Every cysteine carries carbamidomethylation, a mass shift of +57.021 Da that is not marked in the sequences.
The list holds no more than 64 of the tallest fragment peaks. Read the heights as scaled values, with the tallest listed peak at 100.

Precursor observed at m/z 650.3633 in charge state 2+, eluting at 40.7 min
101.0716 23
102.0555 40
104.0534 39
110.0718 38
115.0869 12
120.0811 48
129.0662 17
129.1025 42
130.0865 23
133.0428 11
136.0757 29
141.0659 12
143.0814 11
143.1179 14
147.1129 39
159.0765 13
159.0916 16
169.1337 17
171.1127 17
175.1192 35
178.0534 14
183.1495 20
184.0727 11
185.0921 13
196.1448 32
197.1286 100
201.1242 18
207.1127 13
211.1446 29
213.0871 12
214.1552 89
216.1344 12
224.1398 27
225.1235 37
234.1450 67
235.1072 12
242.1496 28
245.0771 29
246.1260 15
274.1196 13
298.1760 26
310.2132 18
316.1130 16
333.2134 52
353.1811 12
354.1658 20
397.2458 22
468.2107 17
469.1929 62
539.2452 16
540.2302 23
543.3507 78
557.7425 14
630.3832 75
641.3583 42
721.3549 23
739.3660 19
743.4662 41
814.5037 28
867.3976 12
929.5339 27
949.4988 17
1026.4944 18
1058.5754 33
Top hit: QLEDALSPIVSK
P(correct): 0.99
Theoretical neutral mass: 1298.7082 Da; Precursor mass error: +3.0 ppm; Intensity explained: 66%; Bond coverage: 9 of 11; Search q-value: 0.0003; Measured neutral mass: 1298.712 Da
Identified fragments:
101.0716 23 a1
102.0555 40 imm. E
104.0534 39 unknown
110.0718 38 unknown
115.0869 12 unknown
120.0811 48 unknown
129.0662 17 unknown
129.1025 42 y1-18
130.0865 23 y1-17
133.0428 11 unknown
136.0757 29 unknown
141.0659 12 unknown
143.0814 11 unknown
143.1179 14 unknown
147.1129 39 y1
159.0765 13 unknown
159.0916 16 unknown
169.1337 17 unknown
171.1127 17 unknown
175.1192 35 unknown
178.0534 14 unknown
183.1495 20 int PI-28
184.0727 11 unknown
185.0921 13 int SP
196.1448 32 unknown
197.1286 100 unknown
201.1242 18 int LS
207.1127 13 unknown
211.1446 29 int PI
213.0871 12 unknown
214.1552 89 a2
216.1344 12 y2-18
224.1398 27 b2-18
225.1235 37 b2-17
234.1450 67 y2
235.1072 12 unknown
242.1496 28 b2
245.0771 29 int ED
246.1260 15 unknown
274.1196 13 unknown
298.1760 26 int LSP
310.2132 18 int PIV
316.1130 16 int EDA
333.2134 52 y3
353.1811 12 b3-18
354.1658 20 b3-17
397.2458 22 int SPIV
468.2107 17 b4-18
469.1929 62 b4-17
539.2452 16 b5-18
540.2302 23 b5-17
543.3507 78 y5
557.7425 14 unknown
630.3832 75 y6
641.3583 42 precursor-18(2+)
721.3549 23 unknown
739.3660 19 b7-18
743.4662 41 y7
814.5037 28 y8
867.3976 12 unknown
929.5339 27 y9
949.4988 17 b9-18
1026.4944 18 unknown
1058.5754 33 y10

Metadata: The sample was taken from Macrostomum lignano. Sample conditions: strain: DV1; material: tail tissue; extract: deglycosylated. Protein digestion was performed with trypsin. Fragmentation was carried out by HCD, with Q Exactive as the instrument.